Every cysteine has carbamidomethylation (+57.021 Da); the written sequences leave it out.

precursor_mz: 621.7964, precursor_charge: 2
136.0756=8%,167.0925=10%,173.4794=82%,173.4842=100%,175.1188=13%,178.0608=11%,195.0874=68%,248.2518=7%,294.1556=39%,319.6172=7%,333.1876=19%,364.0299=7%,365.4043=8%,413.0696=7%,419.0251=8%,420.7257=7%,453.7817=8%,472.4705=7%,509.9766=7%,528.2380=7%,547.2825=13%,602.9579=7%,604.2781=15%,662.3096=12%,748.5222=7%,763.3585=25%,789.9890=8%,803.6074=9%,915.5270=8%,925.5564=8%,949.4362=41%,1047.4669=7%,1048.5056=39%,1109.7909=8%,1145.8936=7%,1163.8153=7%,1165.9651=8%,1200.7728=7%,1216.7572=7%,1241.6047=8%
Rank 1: GHVWTDVDASR 0.99
Modifications: none
Precursor error: -0.5 ppm
Bond coverage: 7 of 10
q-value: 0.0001
From protein: Glutamate--cysteine ligase (CHLRE_02g077100v5, A8IA77)
Protein positions: 258-268
Observed mass: 1241.578 Da
Assignments: 195.0874 is b_2, 949.4362 is y_8, 1048.5056 is y_9, 294.1556 is b_3, 763.3585 is y_7, 333.1876 is y_3, 175.1188 is y_1, 547.2825 is y_5, 662.3096 is y_6, 167.0925 is a_2

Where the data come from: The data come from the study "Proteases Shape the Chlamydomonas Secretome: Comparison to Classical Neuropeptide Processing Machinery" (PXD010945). The analysed material came from Chlamydomonas reinhardtii. Recorded for this sample: material: soluble secretome of mating gametes; extract: SDS-PAGE gel slice, tryptic digest. The proteins were cleaved with trypsin. Precursors were fragmented using HCD; instrument: Orbitrap Fusion.